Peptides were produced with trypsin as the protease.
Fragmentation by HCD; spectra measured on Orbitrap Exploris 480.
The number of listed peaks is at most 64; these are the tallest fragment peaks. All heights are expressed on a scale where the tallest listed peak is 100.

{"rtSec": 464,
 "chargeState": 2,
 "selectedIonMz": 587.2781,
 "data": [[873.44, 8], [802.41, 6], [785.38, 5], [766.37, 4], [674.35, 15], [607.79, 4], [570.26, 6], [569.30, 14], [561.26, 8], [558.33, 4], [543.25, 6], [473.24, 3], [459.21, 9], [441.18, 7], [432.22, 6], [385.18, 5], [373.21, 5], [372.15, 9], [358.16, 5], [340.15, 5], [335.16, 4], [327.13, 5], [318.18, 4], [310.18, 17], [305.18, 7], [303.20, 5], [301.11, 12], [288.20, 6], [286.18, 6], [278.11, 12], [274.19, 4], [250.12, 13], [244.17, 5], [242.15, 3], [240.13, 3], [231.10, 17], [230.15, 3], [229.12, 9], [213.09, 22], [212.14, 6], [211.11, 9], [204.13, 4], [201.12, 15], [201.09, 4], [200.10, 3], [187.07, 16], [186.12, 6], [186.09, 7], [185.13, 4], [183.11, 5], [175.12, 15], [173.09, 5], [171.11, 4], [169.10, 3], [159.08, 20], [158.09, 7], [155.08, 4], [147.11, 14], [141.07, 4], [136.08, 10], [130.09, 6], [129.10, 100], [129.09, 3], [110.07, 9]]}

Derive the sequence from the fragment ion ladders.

With a charge of 2+, the precursor at m/z 587.2781 amounts to 1172.542 Da as a neutral molecule.

y ladder, read from the C-terminal end, beginning with water plus a proton (19.018):
y1 147.11: +128.09 = K
y3 318.18: +171.07 = a mass that would fit G + N
y4 432.22: +114.04 = N
y5 561.26: +129.04 = E
y6 674.35: +113.09 = L/I
y7 802.41: +128.06 = Q
y8 873.44: +71.03 = A
From: last y ion; to: whole peptide (MH+); difference: 300.11 = a mass that would fit H + Y, or N + W

The b-ion series, read from the N-terminus, with a start of 1.007 (one proton):
b(n) 187.07: +186.06 = a mass that would fit W, or A + D, or E + G
b(n) 301.11: +114.04 = N
b(n) 372.15: +71.04 = A

That gives [186.06]NAQLEN[171.07]K; these steps do not settle the rest. Any L could be I.

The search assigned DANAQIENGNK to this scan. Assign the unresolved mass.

186.06 Da is DA, whose residues add up to 186.064.
171.07 Da is GN, whose residues add up to 171.064.
Peptide mass: 1172.542 Da (calculated).

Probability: 99%
Annotation: 129.10 [y1-H2O]; 130.09 [y1-NH3]; 147.11 [y1]; 159.08 [a2]; 187.07 [b2]; 301.11 [b3]; 318.18 [y3]; 372.15 [b4]; 432.22 [y4]; 543.25 [y5-H2O]; 561.26 [y5]; 674.35 [y6]; 785.38 [y7-NH3]; 802.41 [y7]; 873.44 [y8]